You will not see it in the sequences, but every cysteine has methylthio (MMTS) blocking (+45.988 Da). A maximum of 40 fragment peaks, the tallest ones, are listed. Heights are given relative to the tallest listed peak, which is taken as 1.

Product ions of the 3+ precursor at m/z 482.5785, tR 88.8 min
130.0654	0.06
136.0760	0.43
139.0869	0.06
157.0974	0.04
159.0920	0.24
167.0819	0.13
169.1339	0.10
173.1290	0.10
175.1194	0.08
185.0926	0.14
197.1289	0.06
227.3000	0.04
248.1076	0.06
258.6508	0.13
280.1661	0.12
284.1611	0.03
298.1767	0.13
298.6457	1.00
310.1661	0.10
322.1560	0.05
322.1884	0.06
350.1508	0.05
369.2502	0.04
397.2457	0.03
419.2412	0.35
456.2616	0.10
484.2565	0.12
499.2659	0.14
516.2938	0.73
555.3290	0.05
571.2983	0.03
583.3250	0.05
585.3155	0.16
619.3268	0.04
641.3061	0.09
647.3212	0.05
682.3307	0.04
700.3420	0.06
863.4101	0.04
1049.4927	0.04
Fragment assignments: 175.12 = y1 +R, 322.19 = y2 +F, 419.24 = y3 +P, 516.29 = y4 +P, 258.65 = y4 2+, 700.34 = y6 +SN[-17.0265], 863.41 = y7 +Y, 1049.49 = y8 +W, 197.13 = b2 +VP, 284.16 = b3 +S, 397.25 = b4 +I, 583.33 = b5 +W, 499.27 = y4-NH3, 298.65 = y5-NH3 2+, 682.33 = y6-H2O, 169.13 = a2, 369.25 = a4, 555.33 = a5, 157.10 = int PS-CO, 167.08 = int PS-H2O, 185.09 = int PS, 280.17 = int PSI-H2O, 298.18 = int PSI, 322.16 = int WY-CO, 350.15 = int WY, 484.26 = int PSIW, 647.32 = int PSIWY, 136.08 = imm(Y), 159.09 = imm(W)
Candidate peptides: {"VPSIWYSN[-17.0265]PPFR": "likely"}
Observed mass: 1444.714 Da

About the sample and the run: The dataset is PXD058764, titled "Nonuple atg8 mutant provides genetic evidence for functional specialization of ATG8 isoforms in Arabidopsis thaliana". Taxonomy: Arabidopsis thaliana. Sample details: strain: Col-0; material: seedlings, 7-day-old; extract: streptavidin pull-down of biotinylated proteins, on-bead trypsin digest. The proteins had been digested by trypsin. MS/MS on Orbitrap Exploris 480, fragmentation by HCD.